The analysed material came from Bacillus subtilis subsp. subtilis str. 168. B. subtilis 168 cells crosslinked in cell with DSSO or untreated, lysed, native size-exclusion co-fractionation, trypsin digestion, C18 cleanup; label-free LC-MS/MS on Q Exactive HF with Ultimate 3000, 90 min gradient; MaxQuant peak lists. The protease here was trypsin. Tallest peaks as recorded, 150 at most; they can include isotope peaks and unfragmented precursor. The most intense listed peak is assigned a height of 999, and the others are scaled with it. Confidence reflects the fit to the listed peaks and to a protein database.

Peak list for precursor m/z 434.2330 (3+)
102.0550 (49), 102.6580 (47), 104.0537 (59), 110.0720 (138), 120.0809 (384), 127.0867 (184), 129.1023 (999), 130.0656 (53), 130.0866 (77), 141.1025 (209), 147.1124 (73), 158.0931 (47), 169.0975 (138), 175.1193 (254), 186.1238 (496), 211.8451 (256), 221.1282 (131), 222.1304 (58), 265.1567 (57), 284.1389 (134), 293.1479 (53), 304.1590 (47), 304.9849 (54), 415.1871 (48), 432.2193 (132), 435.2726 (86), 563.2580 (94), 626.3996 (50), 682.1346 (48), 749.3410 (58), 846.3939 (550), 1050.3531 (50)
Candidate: NVLKPWMQER, probability 99%
Theoretical neutral mass: 1299.6758 Da
Error: +1.1 ppm
Matched intensity: 36%
Bonds covered: 6 of 9
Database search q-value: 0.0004
Protein: Uncharacterized protein YtfP (ytfP, Q795R8)
Marked peaks:
| m/z | ion |
|---|---|
| 846.3939 | y6+ |
| 186.1238 | a2+ |
| 175.1193 | y1+ |
| 432.2193 | y3+ |
| 563.2580 | y4+ |
| 104.0537 | Imm-M |
| 749.3410 | y5+ |
| 102.0550 | Imm-E |
| 415.1871 | y3-NH3+ |
| 158.0931 | y1-NH3+ |
| 304.1590 | y2+ |